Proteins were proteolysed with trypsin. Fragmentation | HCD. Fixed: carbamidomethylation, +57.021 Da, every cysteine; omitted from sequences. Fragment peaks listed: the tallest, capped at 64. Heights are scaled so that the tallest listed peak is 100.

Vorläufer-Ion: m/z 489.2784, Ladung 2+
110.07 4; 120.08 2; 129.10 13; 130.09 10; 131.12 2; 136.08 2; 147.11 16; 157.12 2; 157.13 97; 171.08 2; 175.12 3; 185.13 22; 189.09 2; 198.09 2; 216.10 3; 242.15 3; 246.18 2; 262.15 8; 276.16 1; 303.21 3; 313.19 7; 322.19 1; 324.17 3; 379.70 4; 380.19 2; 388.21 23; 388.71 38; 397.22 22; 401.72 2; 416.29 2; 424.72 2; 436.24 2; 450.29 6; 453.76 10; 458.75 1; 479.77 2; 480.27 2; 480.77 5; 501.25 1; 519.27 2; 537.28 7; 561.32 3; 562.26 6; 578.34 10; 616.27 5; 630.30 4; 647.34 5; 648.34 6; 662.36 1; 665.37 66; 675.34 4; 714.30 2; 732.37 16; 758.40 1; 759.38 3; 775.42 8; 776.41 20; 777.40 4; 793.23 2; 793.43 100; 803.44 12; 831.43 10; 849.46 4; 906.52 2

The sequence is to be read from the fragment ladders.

For the precursor at m/z 489.2784 in charge state 2+, the neutral mass is 976.542 Da.

Reading from the C-terminal end, the y series starts at water plus a proton (19.018):
y1 147.11: +128.09 = K
y2 303.21: +156.10 = R
y3 450.29: +147.08 = F
y4 578.34: +128.05 = Q
y5 665.37: +87.03 = S
y6 793.43: +128.06 = Q
y7 906.52: +113.09 = L/I
From: last y ion; to: whole peptide (MH+); difference: 71.03 = A

b ions read from the N-terminal end; the starting point is a proton (1.007):
b2 185.13: +184.12 = a gap, perhaps A + L/I
b3 313.19: +128.06 = Q
b? 675.34: +362.15 = a gap that this step does not resolve
How far from the last b ion to MH+ minus water? 284.20 = a gap, perhaps K + R

The matching sequence is AIQSQFRK, which has a calculated mass of 976.545 Da. These steps cannot tell L from I.

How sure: 99%
Matched peaks:
| m/z | ion |
|---|---|
| 120.08 | imm(F) |
| 129.10 | y1-H2O |
| 130.09 | y1-NH3 |
| 147.11 | y1 |
| 157.13 | a2 |
| 185.13 | b2 |
| 198.09 | int(QS-H2O) |
| 216.10 | int(QS) |
| 242.15 | int(IQ) |
| 303.21 | y2 |
| 313.19 | b3 |
| 388.21 | y6-H2O²⁺ |
| 388.71 | y6-NH3²⁺ |
| 397.22 | y6²⁺ |
| 450.29 | y3 |
| 453.76 | y7²⁺ |
| 480.27 | prec-H2O²⁺ |
| 480.77 | prec-NH3²⁺ |
| 561.32 | y4-NH3 |
| 578.34 | y4 |
| 648.34 | y5-NH3 |
| 665.37 | y5 |
| 675.34 | b6 |
| 775.42 | y6-H2O |
| 776.41 | y6-NH3 |
| 793.43 | y6 |
| 906.52 | y7 |